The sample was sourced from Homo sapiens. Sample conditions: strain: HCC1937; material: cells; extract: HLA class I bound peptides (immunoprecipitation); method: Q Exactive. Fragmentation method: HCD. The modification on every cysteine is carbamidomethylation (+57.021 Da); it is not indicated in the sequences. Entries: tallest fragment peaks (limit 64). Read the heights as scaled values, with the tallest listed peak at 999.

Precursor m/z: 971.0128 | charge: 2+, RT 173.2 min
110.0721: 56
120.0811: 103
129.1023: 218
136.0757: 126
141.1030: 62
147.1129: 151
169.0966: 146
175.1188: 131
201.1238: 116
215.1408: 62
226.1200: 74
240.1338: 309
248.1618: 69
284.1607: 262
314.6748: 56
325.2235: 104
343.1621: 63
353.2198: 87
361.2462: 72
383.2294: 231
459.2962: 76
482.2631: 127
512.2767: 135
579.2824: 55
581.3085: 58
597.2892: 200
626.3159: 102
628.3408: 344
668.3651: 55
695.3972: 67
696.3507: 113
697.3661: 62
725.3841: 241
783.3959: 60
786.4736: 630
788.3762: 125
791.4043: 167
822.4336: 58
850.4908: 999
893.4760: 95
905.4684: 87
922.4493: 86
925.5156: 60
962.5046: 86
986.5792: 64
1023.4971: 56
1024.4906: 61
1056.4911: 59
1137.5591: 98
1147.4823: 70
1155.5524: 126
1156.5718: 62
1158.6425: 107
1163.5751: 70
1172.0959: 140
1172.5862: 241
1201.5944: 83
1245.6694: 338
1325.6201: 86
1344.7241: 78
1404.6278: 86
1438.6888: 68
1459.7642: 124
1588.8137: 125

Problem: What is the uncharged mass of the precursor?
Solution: The calculation (m/z − 1.00728) × 2 returns 1940.011 Da.

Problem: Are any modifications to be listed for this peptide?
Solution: None.

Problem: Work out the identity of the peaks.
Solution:
147.1129 → y1 +K
248.1618 → y2 +T
361.2462 → y3 +L
786.4736 → y7
986.5792 → y9 +TV
1158.6425 → y11 +GD
1245.6694 → y12 +S
1344.7241 → y13 +V
1459.7642 → y14 +D
1588.8137 → y15 +E
169.0966 → b2 +PA
240.1338 → b3 +A
353.2198 → b4 +I
482.2631 → b5 +E
597.2892 → b6 +D
696.3507 → b7 +V
783.3959 → b8 +S
1056.4911 → b11 +GDT
1155.5524 → b12 +V
129.1023 → y1-H2O
579.2824 → b6-H2O
1137.5591 → b12-H2O
141.1030 → a2
325.2235 → a4
668.3651 → a7
962.5046 → precursor-NH3^2+

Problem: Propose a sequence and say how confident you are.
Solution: PAAIEDVSGDTVPQSILTK - confident

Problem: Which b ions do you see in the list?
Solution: b2, b3, b4, b5, b6, b7, b8, b11 and b12.

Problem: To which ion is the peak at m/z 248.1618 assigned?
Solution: The peak at m/z 248.1618 is the ion y2, which here means the last 2 residues (TK), charge 1+.

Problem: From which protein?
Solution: Programmed cell death 6-interacting protein (PDCD6IP, Q8WUM4), residues 402 to 420.